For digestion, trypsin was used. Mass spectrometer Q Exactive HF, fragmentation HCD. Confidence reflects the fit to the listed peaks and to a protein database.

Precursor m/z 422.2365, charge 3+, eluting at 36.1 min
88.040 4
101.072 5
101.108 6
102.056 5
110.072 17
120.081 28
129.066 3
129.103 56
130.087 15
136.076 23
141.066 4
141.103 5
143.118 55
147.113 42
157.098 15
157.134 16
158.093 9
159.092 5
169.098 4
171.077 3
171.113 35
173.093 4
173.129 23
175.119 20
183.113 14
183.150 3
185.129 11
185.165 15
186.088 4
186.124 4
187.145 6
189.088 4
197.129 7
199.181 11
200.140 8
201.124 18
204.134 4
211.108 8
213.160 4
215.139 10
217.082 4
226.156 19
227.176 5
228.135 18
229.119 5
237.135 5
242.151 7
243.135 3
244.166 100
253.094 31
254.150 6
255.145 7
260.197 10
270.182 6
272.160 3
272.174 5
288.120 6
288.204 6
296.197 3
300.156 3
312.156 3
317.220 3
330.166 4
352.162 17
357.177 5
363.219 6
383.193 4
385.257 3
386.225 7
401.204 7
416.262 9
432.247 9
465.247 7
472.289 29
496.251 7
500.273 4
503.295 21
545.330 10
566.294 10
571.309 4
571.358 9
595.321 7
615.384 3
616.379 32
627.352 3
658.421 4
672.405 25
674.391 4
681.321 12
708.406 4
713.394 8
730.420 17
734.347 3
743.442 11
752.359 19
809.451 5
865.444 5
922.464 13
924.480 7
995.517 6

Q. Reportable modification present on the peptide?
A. Negative.

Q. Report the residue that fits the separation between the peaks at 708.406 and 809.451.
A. The separation is 101.045, consistent with threonine (T) at residue mass 101.048.

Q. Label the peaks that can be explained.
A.
147.113  y1
244.166  y2
496.251  y4
595.321  y5
708.406  y6
809.451  y7
924.480  y8
995.517  y9
157.098  b2
270.182  b3
130.087  y1-NH3
226.156  y2-H2O
129.103  a2
242.151  int GLA
288.120  int ADT
300.156  int LAD
312.156  int DTL-H2O
330.166  int DTL
352.162  int VHD
357.177  int GLAD
401.204  int LADT
465.247  int LVHD
88.040  imm. D
101.108  imm. K
110.072  imm. H

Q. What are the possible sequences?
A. VGLADTLVHDPK, probability 99%

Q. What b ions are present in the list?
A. b2 and b3.

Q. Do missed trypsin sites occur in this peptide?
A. None were missed.

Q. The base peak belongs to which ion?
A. The ion y2 gives the peak at m/z 244.166; it corresponds to the last 2 residues (PK), charge 1+.

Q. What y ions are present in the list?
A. y1, y2, y4, y5, y6, y7, y8 and y9.